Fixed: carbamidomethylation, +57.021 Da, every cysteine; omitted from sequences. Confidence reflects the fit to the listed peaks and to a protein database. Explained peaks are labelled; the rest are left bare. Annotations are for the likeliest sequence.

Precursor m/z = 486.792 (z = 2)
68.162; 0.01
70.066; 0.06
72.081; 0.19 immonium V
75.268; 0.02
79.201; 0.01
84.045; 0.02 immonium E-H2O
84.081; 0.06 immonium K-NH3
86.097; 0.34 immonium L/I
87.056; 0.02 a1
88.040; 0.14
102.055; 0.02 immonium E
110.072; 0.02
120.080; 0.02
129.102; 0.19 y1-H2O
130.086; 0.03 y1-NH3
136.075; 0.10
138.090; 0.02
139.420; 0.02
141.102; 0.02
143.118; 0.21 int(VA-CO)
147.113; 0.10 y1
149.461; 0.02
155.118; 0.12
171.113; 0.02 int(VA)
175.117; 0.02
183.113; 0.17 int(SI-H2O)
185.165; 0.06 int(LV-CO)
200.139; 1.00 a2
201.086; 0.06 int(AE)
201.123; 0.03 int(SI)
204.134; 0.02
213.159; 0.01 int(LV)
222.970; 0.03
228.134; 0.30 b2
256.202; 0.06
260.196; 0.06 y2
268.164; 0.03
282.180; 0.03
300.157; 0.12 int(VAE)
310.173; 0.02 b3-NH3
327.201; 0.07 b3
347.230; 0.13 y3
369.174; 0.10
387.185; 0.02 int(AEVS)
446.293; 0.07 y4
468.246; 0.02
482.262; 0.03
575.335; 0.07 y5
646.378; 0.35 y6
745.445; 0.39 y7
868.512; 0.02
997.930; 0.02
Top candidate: NLVAEVSIK [0.99]
PTMs: none
Molecular formula: C43H77N11O14

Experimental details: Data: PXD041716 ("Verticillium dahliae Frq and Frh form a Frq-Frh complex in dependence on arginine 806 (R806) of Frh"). organism=Verticillium dahliae JR2. Proteolytic enzyme: trypsin. Instrument | Q Exactive HF. Processing: isotope clusters collapsed and converted to charge 1; other peaks left as measured.